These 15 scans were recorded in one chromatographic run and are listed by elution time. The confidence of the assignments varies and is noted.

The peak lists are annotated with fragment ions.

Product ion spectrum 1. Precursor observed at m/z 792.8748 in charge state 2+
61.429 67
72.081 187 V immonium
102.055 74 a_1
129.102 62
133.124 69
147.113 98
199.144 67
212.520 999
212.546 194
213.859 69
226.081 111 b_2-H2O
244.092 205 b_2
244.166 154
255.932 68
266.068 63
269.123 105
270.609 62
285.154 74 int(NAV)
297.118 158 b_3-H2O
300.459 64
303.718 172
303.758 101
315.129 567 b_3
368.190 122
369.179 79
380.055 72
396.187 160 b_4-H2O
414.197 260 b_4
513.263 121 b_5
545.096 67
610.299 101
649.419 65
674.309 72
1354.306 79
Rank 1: ENAVVVSPDHGGM[+15.9949]TR (probable, 90%)

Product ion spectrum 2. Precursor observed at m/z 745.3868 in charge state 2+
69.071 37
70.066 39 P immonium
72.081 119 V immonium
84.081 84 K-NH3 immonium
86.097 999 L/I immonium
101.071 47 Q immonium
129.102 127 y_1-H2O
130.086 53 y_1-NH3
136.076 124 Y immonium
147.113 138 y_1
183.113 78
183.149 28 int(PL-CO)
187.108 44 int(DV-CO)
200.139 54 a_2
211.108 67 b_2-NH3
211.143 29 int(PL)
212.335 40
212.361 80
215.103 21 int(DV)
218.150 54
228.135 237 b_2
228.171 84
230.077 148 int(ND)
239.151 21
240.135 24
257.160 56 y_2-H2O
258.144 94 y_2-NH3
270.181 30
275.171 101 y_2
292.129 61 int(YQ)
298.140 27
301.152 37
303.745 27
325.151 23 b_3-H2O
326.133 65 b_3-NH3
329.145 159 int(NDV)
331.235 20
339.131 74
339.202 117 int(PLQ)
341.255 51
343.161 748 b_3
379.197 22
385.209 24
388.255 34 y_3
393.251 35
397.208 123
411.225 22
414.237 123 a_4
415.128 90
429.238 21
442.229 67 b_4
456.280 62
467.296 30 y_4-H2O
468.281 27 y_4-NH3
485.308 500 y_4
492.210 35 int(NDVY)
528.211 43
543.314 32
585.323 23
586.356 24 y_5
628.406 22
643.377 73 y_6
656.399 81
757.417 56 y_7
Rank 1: INDVYQNGTPLQK (secure, 99%)

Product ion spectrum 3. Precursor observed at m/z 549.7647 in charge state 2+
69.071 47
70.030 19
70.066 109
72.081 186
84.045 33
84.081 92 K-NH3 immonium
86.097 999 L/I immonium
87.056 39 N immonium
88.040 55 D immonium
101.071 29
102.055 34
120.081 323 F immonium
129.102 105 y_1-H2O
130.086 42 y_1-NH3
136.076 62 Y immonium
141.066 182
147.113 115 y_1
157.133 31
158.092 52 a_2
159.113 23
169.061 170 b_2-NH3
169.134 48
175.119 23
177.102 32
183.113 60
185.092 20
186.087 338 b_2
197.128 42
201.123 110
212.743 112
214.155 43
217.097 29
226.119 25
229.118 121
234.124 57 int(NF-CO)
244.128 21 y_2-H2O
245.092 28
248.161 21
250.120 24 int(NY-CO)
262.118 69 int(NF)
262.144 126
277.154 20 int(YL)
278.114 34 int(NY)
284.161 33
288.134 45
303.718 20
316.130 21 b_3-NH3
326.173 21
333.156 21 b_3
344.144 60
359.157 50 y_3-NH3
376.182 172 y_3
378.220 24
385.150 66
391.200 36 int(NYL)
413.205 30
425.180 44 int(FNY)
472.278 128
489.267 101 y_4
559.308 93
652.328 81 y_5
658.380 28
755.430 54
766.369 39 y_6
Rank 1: ANFNYLNDK (secure, 99%)
Likely co-fragmented peptide: IDDPVSPIDK (2+, m/z 549.79): b_2 229.118, b_3 344.144, y_4 472.278, y_5 559.308, y_6 658.380, y_7 755.430

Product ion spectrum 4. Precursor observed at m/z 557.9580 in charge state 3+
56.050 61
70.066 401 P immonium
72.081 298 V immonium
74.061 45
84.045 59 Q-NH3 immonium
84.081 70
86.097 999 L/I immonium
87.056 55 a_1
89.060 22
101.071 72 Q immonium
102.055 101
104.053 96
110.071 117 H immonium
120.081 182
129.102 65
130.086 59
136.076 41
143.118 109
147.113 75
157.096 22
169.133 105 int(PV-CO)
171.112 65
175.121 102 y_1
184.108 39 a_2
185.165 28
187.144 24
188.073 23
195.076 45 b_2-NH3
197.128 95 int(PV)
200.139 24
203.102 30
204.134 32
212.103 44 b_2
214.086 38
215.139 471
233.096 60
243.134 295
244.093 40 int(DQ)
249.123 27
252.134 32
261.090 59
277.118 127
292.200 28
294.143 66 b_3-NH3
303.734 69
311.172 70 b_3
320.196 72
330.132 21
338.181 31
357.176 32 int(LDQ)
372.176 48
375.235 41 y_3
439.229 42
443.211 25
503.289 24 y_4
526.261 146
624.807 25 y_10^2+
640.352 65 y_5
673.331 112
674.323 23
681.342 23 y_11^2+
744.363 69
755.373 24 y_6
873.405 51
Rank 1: NPVLDQLHDHQSIR (secure, 99%)

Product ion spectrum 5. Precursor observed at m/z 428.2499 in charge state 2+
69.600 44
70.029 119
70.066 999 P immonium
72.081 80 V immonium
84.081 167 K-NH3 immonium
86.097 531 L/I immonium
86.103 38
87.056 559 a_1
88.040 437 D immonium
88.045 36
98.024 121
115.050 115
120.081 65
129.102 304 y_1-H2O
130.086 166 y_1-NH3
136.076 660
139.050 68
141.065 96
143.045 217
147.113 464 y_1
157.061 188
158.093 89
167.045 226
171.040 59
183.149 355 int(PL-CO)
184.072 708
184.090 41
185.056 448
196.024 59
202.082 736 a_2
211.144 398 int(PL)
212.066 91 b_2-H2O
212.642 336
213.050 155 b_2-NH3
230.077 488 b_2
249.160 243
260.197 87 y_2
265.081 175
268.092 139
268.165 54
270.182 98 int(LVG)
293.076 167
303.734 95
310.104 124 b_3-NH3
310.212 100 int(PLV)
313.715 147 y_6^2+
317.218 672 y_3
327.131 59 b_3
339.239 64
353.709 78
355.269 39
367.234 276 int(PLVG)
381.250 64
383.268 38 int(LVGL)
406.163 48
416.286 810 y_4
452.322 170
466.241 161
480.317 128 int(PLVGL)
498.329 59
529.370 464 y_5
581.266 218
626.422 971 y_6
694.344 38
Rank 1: NDPLVGLK (secure, 99%)

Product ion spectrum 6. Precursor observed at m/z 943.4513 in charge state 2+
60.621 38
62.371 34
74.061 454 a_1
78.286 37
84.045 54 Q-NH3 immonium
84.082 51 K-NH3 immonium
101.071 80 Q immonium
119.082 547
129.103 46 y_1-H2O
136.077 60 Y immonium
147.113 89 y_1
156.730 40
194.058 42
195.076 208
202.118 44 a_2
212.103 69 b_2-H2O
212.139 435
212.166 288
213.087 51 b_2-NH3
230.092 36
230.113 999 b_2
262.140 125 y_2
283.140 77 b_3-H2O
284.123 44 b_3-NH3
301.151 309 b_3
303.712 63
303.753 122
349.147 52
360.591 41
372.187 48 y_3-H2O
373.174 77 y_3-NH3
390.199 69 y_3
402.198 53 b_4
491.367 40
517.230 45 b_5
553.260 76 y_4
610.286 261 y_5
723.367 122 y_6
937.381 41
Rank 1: TQATDGYNALQLGYQDK (secure, 99%)

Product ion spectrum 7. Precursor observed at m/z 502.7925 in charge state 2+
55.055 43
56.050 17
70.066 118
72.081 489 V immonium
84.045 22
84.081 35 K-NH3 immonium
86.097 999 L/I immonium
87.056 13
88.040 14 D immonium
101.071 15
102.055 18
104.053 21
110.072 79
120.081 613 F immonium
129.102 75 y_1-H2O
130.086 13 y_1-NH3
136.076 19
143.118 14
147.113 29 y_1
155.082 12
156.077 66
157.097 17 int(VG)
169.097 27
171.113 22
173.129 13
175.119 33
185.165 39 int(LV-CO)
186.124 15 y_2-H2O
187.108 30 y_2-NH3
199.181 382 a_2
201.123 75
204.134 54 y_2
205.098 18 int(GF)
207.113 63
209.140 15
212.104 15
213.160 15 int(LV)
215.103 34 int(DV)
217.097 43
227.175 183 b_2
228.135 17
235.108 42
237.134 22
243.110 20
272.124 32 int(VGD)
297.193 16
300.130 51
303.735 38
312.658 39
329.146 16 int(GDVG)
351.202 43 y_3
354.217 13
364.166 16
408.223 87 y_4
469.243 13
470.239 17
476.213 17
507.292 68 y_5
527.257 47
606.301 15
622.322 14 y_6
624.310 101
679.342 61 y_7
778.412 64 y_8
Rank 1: LLVGDVGFGK (secure, 99%)

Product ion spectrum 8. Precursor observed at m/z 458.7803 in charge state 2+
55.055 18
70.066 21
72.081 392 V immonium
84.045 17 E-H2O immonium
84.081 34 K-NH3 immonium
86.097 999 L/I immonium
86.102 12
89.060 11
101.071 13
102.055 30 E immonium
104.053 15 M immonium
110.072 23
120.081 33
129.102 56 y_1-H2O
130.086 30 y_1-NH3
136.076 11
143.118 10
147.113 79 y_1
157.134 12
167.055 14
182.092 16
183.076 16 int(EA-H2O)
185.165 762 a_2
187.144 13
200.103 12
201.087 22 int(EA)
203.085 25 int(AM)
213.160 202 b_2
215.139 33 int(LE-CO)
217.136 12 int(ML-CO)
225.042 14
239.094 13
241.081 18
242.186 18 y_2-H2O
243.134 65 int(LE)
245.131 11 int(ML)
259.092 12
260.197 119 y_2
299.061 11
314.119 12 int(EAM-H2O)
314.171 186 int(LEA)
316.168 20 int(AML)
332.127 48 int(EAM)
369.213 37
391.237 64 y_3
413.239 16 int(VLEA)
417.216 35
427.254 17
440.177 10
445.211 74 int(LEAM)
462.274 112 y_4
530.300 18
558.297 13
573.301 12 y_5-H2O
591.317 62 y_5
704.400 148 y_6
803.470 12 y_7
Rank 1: LVLEAMLK (secure, 99%)

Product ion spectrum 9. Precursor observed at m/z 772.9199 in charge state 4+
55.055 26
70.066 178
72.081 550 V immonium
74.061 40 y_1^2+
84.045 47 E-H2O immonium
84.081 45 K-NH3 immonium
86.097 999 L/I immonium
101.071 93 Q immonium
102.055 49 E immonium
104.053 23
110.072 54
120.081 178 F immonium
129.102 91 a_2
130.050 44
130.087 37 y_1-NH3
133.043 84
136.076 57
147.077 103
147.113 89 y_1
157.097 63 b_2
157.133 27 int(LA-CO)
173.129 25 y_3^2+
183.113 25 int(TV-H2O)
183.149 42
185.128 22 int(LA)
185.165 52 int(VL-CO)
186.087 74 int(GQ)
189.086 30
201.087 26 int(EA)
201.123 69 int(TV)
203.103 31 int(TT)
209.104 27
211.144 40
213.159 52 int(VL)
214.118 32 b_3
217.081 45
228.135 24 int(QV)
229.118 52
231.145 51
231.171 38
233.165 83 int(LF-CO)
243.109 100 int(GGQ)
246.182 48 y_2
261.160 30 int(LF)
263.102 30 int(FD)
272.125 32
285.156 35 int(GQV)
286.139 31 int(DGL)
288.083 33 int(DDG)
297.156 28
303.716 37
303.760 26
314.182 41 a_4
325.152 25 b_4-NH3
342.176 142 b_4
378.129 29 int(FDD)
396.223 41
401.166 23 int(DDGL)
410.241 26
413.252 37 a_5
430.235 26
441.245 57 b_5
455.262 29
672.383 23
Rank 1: VGGQVLFDDGLLATTVTEKDEANKELVVK (probable, 90%)

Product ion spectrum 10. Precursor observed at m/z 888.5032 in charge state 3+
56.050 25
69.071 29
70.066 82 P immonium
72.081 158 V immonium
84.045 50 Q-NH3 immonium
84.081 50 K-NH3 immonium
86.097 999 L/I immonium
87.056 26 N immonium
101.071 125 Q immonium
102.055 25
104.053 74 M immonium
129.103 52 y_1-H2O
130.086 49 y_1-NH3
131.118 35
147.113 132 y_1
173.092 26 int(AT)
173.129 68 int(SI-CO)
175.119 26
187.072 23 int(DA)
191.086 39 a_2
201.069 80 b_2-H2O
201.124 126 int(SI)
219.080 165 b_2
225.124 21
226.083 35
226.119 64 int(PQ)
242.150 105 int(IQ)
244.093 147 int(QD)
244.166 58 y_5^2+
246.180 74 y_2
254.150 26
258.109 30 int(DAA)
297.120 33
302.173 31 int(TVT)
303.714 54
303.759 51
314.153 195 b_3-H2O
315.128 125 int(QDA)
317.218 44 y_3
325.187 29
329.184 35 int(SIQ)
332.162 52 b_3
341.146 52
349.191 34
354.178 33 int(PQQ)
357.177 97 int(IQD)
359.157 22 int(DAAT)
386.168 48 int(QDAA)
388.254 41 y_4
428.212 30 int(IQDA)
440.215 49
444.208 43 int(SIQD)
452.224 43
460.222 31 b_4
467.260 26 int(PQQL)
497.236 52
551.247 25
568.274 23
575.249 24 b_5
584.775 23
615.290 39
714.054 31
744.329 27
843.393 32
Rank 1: MSIQDAATVTPQQLINIRPVVAAVK (probable, 90%)

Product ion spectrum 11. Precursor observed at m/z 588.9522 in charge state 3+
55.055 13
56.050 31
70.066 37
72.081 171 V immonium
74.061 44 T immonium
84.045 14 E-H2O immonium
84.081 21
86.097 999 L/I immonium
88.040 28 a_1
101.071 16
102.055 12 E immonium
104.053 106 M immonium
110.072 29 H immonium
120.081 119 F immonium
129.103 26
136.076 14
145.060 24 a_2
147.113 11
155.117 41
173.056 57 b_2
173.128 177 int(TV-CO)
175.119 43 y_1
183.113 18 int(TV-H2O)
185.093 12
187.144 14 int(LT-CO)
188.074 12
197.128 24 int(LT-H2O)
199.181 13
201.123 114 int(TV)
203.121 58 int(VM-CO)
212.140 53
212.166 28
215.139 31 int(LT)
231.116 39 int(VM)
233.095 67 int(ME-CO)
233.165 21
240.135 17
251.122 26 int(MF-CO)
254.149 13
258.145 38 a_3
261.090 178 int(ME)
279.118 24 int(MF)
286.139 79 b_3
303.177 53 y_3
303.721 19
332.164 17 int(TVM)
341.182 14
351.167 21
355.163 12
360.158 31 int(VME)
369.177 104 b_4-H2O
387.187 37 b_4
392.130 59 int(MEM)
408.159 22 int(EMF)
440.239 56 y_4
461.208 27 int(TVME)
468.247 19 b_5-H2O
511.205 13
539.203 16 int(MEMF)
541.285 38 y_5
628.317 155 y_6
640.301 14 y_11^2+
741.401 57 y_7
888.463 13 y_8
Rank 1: DGLTVMEMFISTHGAR (secure, 99%)

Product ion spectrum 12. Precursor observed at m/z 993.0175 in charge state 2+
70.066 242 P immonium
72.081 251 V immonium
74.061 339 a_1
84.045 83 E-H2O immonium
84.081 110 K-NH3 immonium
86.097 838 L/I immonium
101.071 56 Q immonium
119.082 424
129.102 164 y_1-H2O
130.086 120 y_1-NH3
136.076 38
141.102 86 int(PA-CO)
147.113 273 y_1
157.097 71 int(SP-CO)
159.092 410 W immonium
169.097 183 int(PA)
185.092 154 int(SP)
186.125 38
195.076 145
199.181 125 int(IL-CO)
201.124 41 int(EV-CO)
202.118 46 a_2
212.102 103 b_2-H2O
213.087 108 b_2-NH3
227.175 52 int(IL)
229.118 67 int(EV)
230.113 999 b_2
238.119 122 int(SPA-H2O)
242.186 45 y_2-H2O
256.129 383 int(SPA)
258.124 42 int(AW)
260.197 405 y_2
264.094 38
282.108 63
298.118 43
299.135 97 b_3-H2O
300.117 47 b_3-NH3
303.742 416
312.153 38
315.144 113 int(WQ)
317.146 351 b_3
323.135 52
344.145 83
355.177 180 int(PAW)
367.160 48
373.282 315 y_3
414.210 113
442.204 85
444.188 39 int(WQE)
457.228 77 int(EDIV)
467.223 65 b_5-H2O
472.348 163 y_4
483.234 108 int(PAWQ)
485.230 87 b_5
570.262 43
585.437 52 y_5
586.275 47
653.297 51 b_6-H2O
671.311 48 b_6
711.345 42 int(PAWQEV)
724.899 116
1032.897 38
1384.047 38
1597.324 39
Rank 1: TQSPAWQEVEEDIVILK (secure, 99%)

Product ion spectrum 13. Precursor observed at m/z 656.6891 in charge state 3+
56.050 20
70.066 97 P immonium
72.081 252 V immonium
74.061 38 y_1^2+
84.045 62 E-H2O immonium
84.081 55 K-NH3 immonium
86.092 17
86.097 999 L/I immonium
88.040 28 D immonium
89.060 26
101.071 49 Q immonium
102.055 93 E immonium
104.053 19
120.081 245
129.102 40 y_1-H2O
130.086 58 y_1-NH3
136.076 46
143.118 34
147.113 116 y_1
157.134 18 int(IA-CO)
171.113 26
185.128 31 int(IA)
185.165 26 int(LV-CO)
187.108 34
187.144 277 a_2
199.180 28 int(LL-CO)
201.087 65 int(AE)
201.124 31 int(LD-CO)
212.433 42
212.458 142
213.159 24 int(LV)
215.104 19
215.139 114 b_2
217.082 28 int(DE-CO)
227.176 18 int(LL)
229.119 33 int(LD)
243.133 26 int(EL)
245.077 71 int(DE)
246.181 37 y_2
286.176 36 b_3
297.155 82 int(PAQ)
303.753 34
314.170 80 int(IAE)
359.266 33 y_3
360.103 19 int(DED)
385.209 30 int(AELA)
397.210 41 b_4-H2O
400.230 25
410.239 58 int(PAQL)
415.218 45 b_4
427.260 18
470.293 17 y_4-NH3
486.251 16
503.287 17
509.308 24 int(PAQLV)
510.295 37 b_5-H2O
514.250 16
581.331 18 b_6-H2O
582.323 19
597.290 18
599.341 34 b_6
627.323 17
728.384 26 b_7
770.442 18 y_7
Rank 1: TIAELAELLDEDPAQLVK (secure, 99%)

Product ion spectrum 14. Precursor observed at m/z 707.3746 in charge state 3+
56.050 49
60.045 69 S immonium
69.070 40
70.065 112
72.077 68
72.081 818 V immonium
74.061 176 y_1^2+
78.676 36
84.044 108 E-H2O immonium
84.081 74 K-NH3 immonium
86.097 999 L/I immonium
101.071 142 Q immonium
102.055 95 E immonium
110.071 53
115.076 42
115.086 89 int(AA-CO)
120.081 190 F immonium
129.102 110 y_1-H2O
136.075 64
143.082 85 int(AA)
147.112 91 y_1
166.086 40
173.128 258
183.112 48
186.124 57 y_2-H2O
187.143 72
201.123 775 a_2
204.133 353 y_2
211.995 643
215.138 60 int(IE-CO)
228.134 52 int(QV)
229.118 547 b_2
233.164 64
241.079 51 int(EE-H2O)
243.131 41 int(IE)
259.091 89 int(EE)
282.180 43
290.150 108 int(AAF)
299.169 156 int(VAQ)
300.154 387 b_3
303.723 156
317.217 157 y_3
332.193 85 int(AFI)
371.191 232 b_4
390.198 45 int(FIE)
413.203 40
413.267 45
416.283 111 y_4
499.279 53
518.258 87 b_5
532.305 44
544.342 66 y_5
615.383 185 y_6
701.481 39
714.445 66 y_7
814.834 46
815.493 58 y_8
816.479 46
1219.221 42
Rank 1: DLAAFIEEESTVTVAQVIGK (secure, 99%)

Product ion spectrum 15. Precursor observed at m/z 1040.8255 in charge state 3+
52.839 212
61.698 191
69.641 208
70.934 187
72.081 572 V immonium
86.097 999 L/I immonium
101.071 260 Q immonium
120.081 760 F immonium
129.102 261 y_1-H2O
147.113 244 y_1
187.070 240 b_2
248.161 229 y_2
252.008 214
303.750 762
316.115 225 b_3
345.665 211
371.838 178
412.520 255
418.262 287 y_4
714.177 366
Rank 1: DAEGEYSVGDAIAVDTFQAGEYVDVTGITK (uncertain, 60%)

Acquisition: Sample source (organism): Fructobacillus tropaeoli. Sample details: strain: CRL 2034; material: cell-free extract; medium: MRSf; time: 24 h growth; extract: size-exclusion chromatography selenium peak fraction, trypsin digest. Enzyme: trypsin. Peptides were fragmented with HCD and the spectra were recorded on Q Exactive HF.